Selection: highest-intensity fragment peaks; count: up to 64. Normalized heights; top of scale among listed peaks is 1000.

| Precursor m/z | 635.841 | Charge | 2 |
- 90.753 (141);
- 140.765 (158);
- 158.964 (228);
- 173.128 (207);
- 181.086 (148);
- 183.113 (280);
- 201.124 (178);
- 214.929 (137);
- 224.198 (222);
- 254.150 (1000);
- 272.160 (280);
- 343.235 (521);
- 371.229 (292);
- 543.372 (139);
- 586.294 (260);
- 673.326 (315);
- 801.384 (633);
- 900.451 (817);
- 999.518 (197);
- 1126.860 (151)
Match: VTAVVQSPQGER [near certain]
Theoretical neutral mass: 1269.6677 Da
Share of listed intensity explained: 79%
Backbone bonds with an ion: 6 of 11
Labelled peaks: 586.294: y5+, 673.326: y6+ +S, 801.384: y7+ +Q, 900.451: y8+ +V, 999.518: y9+ +V, 201.124: b2+ +VT, 272.160: b3+ +A, 371.229: b4+ +V, 183.113: b2-H2O+, 254.150: b3-H2O+, 173.128: a2+, 343.235: a4+

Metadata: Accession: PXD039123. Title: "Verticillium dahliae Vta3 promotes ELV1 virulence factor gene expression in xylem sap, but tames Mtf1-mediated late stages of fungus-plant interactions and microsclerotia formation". Sample species: Verticillium dahliae JR2. Mycelium grown 5 days in potato dextrose medium; protein extraction, GFP-Trap agarose pull-down, chloroform-methanol extraction, trypsin digest with RapiGest, StageTip cleanup; nanoLC-MS/MS on Q Exactive HF (HCD), MaxQuant/Perseus label-free analysis. Sample details: strain: JR2; material: mycelium; medium: potato dextrose medium; time: 5 days growth; extract: GFP-Trap pull-down eluate. The proteins were cleaved with trypsin. Data acquired on Q Exactive HF. Where isotope peaks gave a fragment's charge, it was converted to its singly charged m/z.